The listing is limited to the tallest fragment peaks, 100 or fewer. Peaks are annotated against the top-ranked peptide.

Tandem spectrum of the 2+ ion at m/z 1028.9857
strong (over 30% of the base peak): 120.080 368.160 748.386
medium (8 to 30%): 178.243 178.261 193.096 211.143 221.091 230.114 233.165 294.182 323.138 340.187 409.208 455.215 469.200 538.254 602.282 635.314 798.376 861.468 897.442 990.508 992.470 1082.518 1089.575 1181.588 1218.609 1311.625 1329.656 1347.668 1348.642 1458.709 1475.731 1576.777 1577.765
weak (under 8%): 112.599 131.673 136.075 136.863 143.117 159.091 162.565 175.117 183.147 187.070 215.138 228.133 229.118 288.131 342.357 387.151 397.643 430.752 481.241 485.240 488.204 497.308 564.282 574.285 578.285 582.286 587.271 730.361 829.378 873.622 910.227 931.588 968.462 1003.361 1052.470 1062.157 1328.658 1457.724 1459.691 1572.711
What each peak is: 120.08 [immonium F], 136.08 [immonium Y], 159.09 [immonium W], 187.07 [b2], 485.24 [b5], 578.29 [y5], 582.29 [y11-H2O²⁺], 635.31 [y6], 798.38 [y7], 897.44 [y8], 1082.52 [y10], 1181.59 [y11], 1311.63 [y12-NH3], 1328.66 [y12], 1329.66 [y12 13C], 1457.72 [y13], 1572.71 [y14]
Best match: DAINADEFVNAVYGSTGWK
Reliability: 0.99
Modifications: none
Precursor error: +1.5 ppm
Intensity explained: 21%
Backbone bonds with an ion: 10 of 18
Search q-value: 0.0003

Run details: Conditions of this sample: organism: Saccharomyces cerevisiae. Peptides were generated by digestion with trypsin. Fragmented by HCD.